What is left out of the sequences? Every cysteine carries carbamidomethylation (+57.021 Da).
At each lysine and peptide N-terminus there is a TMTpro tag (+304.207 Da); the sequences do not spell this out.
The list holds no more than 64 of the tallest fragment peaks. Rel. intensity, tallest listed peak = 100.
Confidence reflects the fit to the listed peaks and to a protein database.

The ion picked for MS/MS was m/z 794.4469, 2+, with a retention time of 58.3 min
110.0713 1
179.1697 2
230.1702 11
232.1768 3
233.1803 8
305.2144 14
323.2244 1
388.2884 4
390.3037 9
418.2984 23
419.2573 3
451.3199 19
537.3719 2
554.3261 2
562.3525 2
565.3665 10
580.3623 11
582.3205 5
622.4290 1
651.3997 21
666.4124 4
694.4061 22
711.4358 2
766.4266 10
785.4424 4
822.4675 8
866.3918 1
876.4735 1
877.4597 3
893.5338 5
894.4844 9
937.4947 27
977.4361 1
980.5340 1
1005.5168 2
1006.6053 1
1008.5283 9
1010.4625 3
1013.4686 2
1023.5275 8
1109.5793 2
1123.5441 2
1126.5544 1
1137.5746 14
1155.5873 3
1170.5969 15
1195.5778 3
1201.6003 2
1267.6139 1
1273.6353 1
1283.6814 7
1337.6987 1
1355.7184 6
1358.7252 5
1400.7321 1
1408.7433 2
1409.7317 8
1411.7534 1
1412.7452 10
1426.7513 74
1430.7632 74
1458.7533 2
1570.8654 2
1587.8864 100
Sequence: LFEQDAEK
Estimated confidence: 99%
Share of listed intensity explained: 57% | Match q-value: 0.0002 | Neutral mass: 1586.879 Da | Order not fixed by the main ion series: none
Peaks accounted for:
tag ion: 305.2144
a1: 390.3037
b1: 418.2984
y1: 451.3199
a2: 537.3719
y2-H2O: 562.3525
b2: 565.3665
y2: 580.3623
y3: 651.3997
a3: 666.4124
b3: 694.4061
y4: 766.4266
p-H2O^2: 785.4424
b4: 822.4675
y5-H2O: 876.4735
y5-NH3: 877.4597
y5: 894.4844
b5: 937.4947
a6: 980.5340
y6-H2O: 1005.5168
b6: 1008.5283
y6: 1023.5275
a7: 1109.5793
b7: 1137.5746
y7: 1170.5969
p: 1587.8864

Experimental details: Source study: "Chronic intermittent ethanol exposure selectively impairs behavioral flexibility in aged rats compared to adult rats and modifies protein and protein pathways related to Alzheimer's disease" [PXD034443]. Species: Rattus norvegicus. Conditions of this sample: material: hippocampus; time: aged (70 weeks old at start); tmt mix: ethanol gavage and water gavage rats; fraction: 1. Digestion was done with trypsin. The instrument used was Q Exactive HF.